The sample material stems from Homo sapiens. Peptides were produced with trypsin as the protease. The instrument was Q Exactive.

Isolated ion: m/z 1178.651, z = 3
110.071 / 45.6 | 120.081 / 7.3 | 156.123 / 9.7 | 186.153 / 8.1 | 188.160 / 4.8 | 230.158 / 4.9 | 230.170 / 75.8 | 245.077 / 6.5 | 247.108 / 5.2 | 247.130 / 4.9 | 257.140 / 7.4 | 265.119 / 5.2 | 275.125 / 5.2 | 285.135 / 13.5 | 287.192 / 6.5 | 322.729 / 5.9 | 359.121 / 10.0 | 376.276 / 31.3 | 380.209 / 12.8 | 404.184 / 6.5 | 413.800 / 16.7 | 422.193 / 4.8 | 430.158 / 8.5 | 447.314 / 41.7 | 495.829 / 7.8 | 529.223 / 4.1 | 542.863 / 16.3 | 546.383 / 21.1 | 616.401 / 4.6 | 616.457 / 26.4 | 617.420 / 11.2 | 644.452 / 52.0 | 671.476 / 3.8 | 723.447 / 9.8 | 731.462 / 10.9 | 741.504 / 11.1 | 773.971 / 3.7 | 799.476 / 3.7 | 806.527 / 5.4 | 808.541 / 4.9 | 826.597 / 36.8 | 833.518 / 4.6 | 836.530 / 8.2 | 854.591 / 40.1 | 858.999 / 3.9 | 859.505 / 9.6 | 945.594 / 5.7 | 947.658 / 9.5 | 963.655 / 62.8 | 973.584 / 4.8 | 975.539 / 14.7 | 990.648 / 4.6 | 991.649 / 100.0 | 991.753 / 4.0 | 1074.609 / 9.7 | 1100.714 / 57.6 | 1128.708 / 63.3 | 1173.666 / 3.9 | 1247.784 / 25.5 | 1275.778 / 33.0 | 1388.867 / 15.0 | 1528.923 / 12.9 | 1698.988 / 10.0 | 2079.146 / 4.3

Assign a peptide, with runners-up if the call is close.
1) [+229.1629]-GK[+229.1629]PIHHFLGTSTFSQYTVVDENAVAK[+229.1629] (0.99)

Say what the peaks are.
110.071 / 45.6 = Imm-H | 120.081 / 7.3 = Imm-F | 156.123 / 9.7 = unknown | 186.153 / 8.1 = unknown | 188.160 / 4.8 = unknown | 230.158 / 4.9 = unknown | 230.170 / 75.8 = intact tag | 245.077 / 6.5 = int. DE | 247.108 / 5.2 = int. YT-H2O | 247.130 / 4.9 = int. HH-CO | 257.140 / 7.4 = int. HF-CO | 265.119 / 5.2 = int. YT | 275.125 / 5.2 = int. HH | 285.135 / 13.5 = int. HF | 287.192 / 6.5 = b1 | 322.729 / 5.9 = b2 2+ | 359.121 / 10.0 = int. DEN | 376.276 / 31.3 = y1 | 380.209 / 12.8 = unknown | 404.184 / 6.5 = unknown | 413.800 / 16.7 = unknown | 422.193 / 4.8 = int. HHF | 430.158 / 8.5 = int. DENA | 447.314 / 41.7 = y2 | 495.829 / 7.8 = unknown | 529.223 / 4.1 = unknown | 542.863 / 16.3 = unknown | 546.383 / 21.1 = y3 | 616.401 / 4.6 = unknown | 616.457 / 26.4 = a2 | 617.420 / 11.2 = y4 | 644.452 / 52.0 = b2 | 671.476 / 3.8 = unknown | 723.447 / 9.8 = b9 2+ | 731.462 / 10.9 = y5 | 741.504 / 11.1 = b3 | 773.971 / 3.7 = b10 2+ | 799.476 / 3.7 = unknown | 806.527 / 5.4 = unknown | 808.541 / 4.9 = unknown | 826.597 / 36.8 = a4 | 833.518 / 4.6 = unknown | 836.530 / 8.2 = unknown | 854.591 / 40.1 = b4 | 858.999 / 3.9 = b12-H2O 2+ | 859.505 / 9.6 = b12-NH3 2+ | 945.594 / 5.7 = unknown | 947.658 / 9.5 = unknown | 963.655 / 62.8 = a5 | 973.584 / 4.8 = unknown | 975.539 / 14.7 = y7 | 990.648 / 4.6 = unknown | 991.649 / 100.0 = b5 | 991.753 / 4.0 = unknown | 1074.609 / 9.7 = y8 | 1100.714 / 57.6 = a6 | 1128.708 / 63.3 = b6 | 1173.666 / 3.9 = y9 | 1247.784 / 25.5 = a7 | 1275.778 / 33.0 = b7 | 1388.867 / 15.0 = b8 | 1528.923 / 12.9 = b10-H2O | 1698.988 / 10.0 = unknown | 2079.146 / 4.3 = b15-H2O

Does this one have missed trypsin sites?
The peptide contains none.

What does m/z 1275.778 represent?
Peak m/z 1275.778 -> b7: the first 7 residues (GKPIHHF), charge 1+.

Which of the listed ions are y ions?
y1, y2, y3, y4, y5, y7, y8 and y9.

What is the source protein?
All-trans-retinol dehydrogenase [NAD(+)] ADH1B (ADH1B, P00325), residues 135 to 160.